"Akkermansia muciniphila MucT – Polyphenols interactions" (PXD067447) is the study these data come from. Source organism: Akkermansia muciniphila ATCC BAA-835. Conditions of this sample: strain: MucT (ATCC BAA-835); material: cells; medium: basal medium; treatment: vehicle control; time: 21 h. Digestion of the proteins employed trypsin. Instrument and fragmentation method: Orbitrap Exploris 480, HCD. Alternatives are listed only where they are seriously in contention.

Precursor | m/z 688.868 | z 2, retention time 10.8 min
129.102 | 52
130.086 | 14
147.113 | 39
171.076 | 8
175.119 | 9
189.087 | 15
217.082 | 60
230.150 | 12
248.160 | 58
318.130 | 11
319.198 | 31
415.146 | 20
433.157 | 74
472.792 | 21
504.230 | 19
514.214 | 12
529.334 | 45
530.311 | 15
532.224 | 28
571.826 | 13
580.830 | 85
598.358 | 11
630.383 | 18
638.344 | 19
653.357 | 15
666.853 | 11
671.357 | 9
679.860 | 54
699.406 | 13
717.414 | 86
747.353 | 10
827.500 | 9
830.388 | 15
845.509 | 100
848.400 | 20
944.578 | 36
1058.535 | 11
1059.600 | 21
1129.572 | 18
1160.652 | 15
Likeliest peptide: TDTDVKSTPLATK
Assignment confidence: 99%
Mods: none; Formula: C58H101N15O23; Matched intensity: 94%; Bonds covered: 11 of 12; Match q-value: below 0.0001; Observed mass: 1375.721 Da
Assigned peaks:
147.113 → y1
248.160 → y2
319.198 → y3
529.334 → y5
630.383 → y6
717.414 → y7
845.509 → y8
944.578 → y9
472.792 → y9 2+
1059.600 → y10
530.311 → y10 2+
1160.652 → y11
580.830 → y11 2+
638.344 → y12 2+
217.082 → b2
318.130 → b3
433.157 → b4
532.224 → b5
747.353 → b7
848.400 → b8
1058.535 → b10
1129.572 → b11
129.102 → y1-H2O
130.086 → y1-NH3
230.150 → y2-H2O
699.406 → y7-H2O
827.500 → y8-H2O
571.826 → y11-H2O 2+
415.146 → b4-H2O
514.214 → b5-H2O
830.388 → b8-H2O
189.087 → a2
504.230 → a5
679.860 → prec-H2O 2+